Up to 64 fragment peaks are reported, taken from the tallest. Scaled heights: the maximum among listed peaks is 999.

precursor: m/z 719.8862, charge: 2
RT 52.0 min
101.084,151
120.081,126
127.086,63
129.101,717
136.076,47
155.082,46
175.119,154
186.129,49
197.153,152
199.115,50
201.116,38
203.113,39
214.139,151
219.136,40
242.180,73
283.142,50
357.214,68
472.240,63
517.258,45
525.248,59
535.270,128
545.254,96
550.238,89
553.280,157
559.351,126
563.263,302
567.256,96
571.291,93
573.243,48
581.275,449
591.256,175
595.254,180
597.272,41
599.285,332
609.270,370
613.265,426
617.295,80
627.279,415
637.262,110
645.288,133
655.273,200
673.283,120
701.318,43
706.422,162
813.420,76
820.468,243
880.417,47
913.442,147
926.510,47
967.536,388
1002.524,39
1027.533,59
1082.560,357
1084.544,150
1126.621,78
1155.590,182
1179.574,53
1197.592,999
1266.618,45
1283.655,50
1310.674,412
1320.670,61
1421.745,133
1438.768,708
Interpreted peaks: 1197.59: y10 | 1438.77: p | 1310.67: y11 | 967.54: y8 | 1082.56: y9 | 820.47: y7 | 706.42: y6 | 175.12: y1 | 120.08: immonium F | 559.35: y5 | 357.21: b3 | 472.24: b4 | 1179.57: y10-H2O | 880.42: b7
Likeliest peptide: KIDDFNFGTLLR
Chance of being right: 0.99
Modified residues: none; Formula: C66H103N17O19; Share of listed intensity explained: 36%; Bonds covered: 8 of 11; Neutral mass: 1437.758 Da

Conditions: enzyme=trypsin.